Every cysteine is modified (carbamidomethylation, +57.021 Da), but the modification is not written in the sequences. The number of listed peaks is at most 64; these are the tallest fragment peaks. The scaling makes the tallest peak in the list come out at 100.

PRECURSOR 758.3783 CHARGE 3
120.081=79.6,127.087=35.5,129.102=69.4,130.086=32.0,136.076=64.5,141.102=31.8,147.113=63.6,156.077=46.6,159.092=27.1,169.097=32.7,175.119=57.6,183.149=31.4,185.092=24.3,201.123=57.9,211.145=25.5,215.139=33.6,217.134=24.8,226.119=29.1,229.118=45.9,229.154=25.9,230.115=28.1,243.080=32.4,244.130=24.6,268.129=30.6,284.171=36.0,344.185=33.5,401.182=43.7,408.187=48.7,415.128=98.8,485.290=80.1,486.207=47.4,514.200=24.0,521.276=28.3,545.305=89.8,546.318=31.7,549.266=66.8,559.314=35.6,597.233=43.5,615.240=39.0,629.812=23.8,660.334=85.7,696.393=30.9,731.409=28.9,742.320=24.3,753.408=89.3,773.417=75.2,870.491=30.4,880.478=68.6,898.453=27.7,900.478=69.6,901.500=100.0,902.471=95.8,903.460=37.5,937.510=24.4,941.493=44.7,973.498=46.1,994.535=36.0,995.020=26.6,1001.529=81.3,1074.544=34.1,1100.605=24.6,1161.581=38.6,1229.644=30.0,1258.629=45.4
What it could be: {"LDLDSESLAAPSTAEIDGLAER": "highly likely, 90%"}
Mods: none
Monoisotopic mass: 2272.1071 Da
Bond coverage: 9 of 21
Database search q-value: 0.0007
Order not fixed by the main ion series: L1-D2, L3-A10, A14-E15, G18-E21
Annotated peaks:
175.119 y1
201.123 a2
229.118 b2
545.305 y5
629.812 y12++
660.334 y6
742.320 b7-H2O
773.417 y7
973.498 y9
1074.544 y10
1161.581 y11
1258.629 y12

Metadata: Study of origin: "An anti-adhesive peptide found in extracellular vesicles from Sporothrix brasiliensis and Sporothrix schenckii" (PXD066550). Sample organism: Sporothrix sp. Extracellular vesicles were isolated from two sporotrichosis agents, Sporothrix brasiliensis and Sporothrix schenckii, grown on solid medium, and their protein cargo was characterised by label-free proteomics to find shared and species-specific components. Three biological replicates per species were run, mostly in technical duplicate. EVs lyophilized, bead-lysed in 8 M urea, reduced (DTT), alkylated (iodoacetamide), trypsin-digested, stage-tip desalted; nanoLC C18 90-min gradient on Orbitrap Exploris 480, DDA with HCD. Enzyme: trypsin. Spectra were recorded on Orbitrap Exploris 480 using HCD fragmentation.